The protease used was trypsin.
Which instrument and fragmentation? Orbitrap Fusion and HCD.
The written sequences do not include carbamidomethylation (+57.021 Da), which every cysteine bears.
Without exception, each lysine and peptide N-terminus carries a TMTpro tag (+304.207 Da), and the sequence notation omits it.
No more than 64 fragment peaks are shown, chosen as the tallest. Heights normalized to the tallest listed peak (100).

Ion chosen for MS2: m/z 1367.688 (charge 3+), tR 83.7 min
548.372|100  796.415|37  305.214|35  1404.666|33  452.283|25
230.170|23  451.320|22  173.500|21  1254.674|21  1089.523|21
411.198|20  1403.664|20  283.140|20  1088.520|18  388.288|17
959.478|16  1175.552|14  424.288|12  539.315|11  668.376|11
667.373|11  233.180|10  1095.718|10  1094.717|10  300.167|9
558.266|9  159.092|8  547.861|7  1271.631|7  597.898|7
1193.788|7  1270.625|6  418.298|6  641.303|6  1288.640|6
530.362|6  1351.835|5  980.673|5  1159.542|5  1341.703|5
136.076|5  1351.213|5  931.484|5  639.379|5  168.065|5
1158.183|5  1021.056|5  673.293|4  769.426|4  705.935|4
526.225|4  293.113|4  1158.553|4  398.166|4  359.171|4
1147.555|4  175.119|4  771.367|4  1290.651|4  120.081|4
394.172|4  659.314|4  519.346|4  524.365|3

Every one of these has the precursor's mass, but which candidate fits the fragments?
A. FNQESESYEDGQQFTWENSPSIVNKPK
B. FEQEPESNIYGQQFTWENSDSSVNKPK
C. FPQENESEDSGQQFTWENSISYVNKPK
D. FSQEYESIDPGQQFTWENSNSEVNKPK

FSQEYESIDPGQQFTWENSNSEVNKPK, choice D. Tally of matched b and y ions: 7 for A, 7 for B, 7 for C and 15 for D.

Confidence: 0.99
Peak assignments:
y1 451.320
y2 548.372
y3 980.673
y4 1094.717
y4^2 547.861
y5 1193.788
b1 452.283
b2 539.315
b3 667.373
b4 796.415
b5 959.478
b6 1088.520
b7 1175.552
b8 1288.640
b9 1403.664
y2-H2O 530.362
b8-H2O 1270.625
a1 424.288
a3 639.379
a5 931.484
a7 1147.555
internal PGQ 283.140
internal EY 293.113
internal DPGQ 398.166
internal PGQQ 411.198
internal PGQQF 558.266
internal PGQQFT 659.314
immonium F 120.081
immonium Y 136.076
immonium W 159.092
intact tag 305.214
b6 iso1 1089.523
y4 iso1 1095.718
b8-H2O iso1 1271.631
b9 iso1 1404.666